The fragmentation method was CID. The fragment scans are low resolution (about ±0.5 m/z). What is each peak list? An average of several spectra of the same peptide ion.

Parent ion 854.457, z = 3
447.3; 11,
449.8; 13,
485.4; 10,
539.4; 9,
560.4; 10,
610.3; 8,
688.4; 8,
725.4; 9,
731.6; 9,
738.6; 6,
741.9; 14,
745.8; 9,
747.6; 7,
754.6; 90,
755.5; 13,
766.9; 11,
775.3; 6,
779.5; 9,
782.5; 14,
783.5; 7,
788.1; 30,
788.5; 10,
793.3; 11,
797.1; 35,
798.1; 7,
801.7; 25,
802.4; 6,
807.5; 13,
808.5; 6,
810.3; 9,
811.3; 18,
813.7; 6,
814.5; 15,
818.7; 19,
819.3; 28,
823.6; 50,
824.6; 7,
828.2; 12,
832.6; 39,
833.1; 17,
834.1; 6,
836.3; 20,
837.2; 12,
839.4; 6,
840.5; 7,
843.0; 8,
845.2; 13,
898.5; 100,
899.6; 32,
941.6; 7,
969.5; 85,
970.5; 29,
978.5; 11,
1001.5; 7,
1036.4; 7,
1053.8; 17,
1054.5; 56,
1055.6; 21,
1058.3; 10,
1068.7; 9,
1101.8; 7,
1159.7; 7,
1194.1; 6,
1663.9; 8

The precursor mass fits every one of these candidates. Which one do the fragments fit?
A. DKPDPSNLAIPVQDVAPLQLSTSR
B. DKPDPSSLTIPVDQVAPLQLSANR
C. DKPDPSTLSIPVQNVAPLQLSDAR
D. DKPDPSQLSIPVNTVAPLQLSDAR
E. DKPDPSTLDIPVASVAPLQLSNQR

Option B. Count the b and y ions that match: 8 for A, 24 for B, 13 for C, 11 for D and 7 for E.

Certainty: 0.99
Explained peaks:
y8	898.5
y14²⁺	754.6
y9	969.5
b10	1054.5
b16-H2O²⁺	823.6
b16²⁺	832.6
b15²⁺	797.1
y8+i	899.6
b15-H2O²⁺	788.1
y9+i	970.5
b10+i	1055.6
y15²⁺	811.3
y20²⁺	1053.8
y8²⁺	449.8
y4	447.3
y9²⁺	485.4
y5	560.4
b20²⁺	1058.3
y10	1068.7
y6	688.4
b16	1663.9
b21²⁺	1101.8
b14²⁺	747.6
y22²⁺	1159.7
b10-H2O	1036.4
b8	840.5
b9	941.6
b19²⁺	1001.5
b23²⁺	1194.1
b14-H2O²⁺	738.6